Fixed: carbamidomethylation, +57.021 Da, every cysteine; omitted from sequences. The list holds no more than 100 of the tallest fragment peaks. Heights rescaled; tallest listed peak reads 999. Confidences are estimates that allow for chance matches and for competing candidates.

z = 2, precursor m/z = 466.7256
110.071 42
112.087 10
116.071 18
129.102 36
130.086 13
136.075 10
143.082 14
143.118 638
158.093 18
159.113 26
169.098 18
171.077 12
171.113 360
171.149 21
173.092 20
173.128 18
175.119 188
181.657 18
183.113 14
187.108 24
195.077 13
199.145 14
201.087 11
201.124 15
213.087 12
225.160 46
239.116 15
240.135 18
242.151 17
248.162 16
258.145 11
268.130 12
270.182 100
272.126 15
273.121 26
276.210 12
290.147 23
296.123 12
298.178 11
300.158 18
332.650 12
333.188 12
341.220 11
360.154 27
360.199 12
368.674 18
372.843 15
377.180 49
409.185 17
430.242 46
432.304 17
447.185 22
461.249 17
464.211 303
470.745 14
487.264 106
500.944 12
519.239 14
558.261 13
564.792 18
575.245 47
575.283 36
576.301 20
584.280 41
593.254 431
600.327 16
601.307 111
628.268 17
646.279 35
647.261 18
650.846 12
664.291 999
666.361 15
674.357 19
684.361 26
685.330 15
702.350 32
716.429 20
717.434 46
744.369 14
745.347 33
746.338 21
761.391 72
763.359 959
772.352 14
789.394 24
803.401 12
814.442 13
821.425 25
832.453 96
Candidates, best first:
1) (+42.01)-TSTNGPSAR 0.90
PTMs: acetylation on the N-terminus; Intensity explained: 11%; Protein: Putative DNA-binding protein Rv0500A (Rv0500A, P9WKT7); Position in protein: 2-10; Organism: Mycobacterium tuberculosis; Observed mass: 931.437 Da; Order not shown by the fragments: S7-A8
Peak labels:
175.119 → y1
601.307 → y6
487.264 → y5
430.242 → y4
584.280 → y6-17
702.350 → y7
789.394 → y8
116.071 → a1
158.093 → y1-17
685.330 → y7-17
213.087 → b2-18
333.188 → y3
112.087 → imm. R-17
Looks chimeric with: AVVAESSDR (2+, m/z 467.24): b2 171.113, b3 270.182, y2 290.147, b4 341.220, y3 377.180, y4 464.211, y5 593.254, y6 664.291, y7 763.359

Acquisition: The specimen is from Mycobacterium tuberculosis H37Rv. The protease used was trypsin. Run on Orbitrap Eclipse.